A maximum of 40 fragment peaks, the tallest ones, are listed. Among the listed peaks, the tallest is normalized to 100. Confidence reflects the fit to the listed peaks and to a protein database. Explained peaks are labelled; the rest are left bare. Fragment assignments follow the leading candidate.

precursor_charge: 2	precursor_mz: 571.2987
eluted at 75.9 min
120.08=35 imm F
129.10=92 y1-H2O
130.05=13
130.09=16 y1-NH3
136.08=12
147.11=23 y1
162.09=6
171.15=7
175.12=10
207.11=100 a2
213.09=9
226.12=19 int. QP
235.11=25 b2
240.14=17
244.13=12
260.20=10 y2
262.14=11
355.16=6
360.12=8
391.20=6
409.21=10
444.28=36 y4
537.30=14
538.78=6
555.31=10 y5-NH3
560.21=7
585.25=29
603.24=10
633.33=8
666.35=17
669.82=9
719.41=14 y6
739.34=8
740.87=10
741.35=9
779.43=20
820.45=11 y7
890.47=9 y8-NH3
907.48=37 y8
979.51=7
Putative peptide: SFSTFQPSLK (confident)
PTMs: none; Chemical formula: C53H80N12O16; Precursor error: +1.2 ppm; Matched intensity: 61%; Bond coverage: 6 of 9; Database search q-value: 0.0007; Protein match: WD repeat- and FYVE domain-containing protein 4 (Wdfy4, E9Q2M9); Location: 2506-2515; Species: Mus musculus; Neutral mass: 1140.583 Da; Residues the ladder does not order: S1-F2, F5-Q6, P7-S8

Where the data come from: The biological source of the sample is Mus musculus. Proteolytic enzyme: trypsin. For these measurements the instrument was Orbitrap Exploris 480 and fragmentation was done by HCD.